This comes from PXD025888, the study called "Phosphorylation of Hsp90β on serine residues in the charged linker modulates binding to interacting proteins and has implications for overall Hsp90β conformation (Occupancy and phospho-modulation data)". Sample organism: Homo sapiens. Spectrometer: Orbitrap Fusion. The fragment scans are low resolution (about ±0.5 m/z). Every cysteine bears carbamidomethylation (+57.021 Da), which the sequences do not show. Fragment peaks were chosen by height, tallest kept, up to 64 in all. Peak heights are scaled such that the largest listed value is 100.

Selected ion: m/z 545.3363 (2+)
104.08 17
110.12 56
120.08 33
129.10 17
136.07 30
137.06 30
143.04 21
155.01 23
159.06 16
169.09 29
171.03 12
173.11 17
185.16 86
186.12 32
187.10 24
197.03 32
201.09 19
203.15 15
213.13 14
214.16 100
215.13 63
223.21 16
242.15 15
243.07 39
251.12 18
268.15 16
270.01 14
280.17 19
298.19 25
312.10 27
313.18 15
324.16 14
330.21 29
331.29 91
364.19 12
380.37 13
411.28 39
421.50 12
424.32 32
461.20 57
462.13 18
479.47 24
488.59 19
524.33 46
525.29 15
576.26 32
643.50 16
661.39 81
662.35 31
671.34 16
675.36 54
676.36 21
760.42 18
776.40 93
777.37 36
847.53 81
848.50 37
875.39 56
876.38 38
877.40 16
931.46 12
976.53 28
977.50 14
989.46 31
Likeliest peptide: LESVHIILR(+10.01)
Match confidence: very strong, 99%
Close rivals: nothing close
Chemical formula: C43[13C]6H86N10[15N]4O13
Calculated mass: 1088.6581 Da
Share of listed intensity explained: 39%
Explained peaks:
y5(2+)	331.29
y1	185.16
y7	847.53
y5	661.39
imm. H	110.12
y4	524.33
b2	243.07
y3	411.28
y7 M+1	848.50
y7(2+)	424.32
y5 M+1	662.35
b3	330.21
y8	976.53
b3-H2O	312.10
y2	298.19
y2-H2O	280.17
y6	760.42
y4 M+1	525.29
y8 M+1	977.50